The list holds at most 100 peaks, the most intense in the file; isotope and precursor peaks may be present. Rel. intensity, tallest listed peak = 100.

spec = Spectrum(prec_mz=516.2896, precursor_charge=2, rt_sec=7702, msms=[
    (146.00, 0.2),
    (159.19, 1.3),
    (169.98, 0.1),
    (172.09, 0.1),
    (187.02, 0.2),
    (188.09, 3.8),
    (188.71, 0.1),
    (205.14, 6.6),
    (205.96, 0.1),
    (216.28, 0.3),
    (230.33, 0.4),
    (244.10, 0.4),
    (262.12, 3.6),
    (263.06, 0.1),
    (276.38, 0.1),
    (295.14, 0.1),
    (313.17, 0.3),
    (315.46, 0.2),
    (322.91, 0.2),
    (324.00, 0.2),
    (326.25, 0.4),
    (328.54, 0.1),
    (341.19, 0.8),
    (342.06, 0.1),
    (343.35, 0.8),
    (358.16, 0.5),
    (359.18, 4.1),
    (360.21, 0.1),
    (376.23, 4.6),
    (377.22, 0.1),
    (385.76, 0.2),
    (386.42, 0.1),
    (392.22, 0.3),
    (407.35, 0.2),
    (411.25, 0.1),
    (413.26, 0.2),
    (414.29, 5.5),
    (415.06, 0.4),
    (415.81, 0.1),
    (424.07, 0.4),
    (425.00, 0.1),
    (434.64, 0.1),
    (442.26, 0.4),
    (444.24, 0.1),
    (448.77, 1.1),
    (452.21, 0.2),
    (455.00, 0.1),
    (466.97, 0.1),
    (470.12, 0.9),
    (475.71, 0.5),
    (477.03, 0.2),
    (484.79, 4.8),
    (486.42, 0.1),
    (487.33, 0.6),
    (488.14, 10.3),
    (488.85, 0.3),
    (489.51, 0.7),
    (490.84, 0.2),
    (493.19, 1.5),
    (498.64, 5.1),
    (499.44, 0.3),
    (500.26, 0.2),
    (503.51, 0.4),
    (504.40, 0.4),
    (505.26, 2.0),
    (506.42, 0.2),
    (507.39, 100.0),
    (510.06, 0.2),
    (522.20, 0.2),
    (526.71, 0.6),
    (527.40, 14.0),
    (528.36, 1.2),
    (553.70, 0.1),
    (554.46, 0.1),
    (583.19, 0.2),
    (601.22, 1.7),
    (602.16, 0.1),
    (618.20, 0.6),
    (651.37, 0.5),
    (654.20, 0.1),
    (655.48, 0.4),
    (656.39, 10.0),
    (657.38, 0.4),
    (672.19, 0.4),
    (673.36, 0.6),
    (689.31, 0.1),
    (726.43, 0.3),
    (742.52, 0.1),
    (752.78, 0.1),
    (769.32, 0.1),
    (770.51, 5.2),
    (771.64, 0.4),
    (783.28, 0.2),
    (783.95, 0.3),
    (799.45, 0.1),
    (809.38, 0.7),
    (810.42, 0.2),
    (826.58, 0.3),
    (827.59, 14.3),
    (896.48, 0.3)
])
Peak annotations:
| m/z | ion |
|---|---|
| 205.14 | y1 |
| 262.12 | y2 |
| 376.23 | y3 |
| 505.26 | y4 |
| 414.29 | b2 |
| 527.40 | b3 |
| 656.39 | b4 |
| 770.51 | b5 |
| 827.59 | b6 |
| 188.09 | y1-NH3 |
| 359.18 | y3-NH3 |
| 488.14 | y4-NH3 |
| 507.39 | p-H2O 2+ |
| 360.21 | y3-NH3 isotope |
| 377.22 | y3 isotope |
| 506.42 | y4 isotope |
| 528.36 | b3 isotope |
| 657.38 | b4 isotope |
| 771.64 | b5 isotope |
What it could be:
#1 (tmt)-LALENGW - 0.99
Chemical formula: C45[13C]4H75N10[15N]O13 | Theoretical neutral mass: 1030.5650 Da | Mass error: -0.4 ppm | Share of listed intensity explained: 84% | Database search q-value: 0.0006 | Protein match: phosphopyruvate hydratase (PAPYR_1396, A0SNX4) | Observed mass: 1030.565 Da | Cleavage: one end was not made by the enzyme

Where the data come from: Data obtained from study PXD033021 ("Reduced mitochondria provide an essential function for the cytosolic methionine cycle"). In terms of species, the sample is from Paratrimastix pyriformis. Conditions of this sample: material: cells; tmt channels: differential centrifugation subcellular fractions (LOPIT). Protease: trypsin. The spectra come from Orbitrap Fusion, and fragmentation was by CID. Low-resolution MS/MS; allow 0.5 m/z on fragment masses.